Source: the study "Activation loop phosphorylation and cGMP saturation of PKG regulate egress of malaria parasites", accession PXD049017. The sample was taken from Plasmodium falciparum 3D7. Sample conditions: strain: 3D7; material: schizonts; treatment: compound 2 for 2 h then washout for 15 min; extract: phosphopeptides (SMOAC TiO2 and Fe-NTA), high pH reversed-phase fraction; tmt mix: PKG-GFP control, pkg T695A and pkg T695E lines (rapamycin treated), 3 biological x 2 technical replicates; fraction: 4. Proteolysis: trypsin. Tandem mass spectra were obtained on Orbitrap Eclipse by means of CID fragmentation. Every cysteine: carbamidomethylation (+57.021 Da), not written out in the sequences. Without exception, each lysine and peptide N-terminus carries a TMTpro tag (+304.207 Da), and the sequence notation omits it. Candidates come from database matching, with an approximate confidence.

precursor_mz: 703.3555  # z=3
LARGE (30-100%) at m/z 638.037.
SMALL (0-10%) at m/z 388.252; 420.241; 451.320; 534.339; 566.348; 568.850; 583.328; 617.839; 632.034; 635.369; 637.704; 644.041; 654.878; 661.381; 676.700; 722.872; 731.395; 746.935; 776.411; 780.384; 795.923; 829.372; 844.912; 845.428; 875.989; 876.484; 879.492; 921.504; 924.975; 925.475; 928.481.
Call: DLQDS(ph)KS(ph)DK
Certainty: 99%
Competing matches: none found
Modified residues: phosphorylation on S5 and phosphorylation on S7
Share of listed intensity explained: 27%
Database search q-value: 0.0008
Protein match: Casein kinase II subunit beta (PF3D7_1103700, Q8IIW5)
Protein positions: 9-17
Neutral mass: 2107.045 Da
Assignments:
420.241 b1
451.320 y1
534.339 y4-H3PO4^2+
566.348 y2
583.328 y4^2+
617.839 y5-H3PO4^2+
635.369 y3-H3PO4
661.381 b3
722.872 b7-H3PO4^2+
776.411 b4
780.384 b8-H3PO4^2+
795.923 y8-H3PO4^2+
829.372 b8^2+
844.912 y8^2+
845.428 b5-H3PO4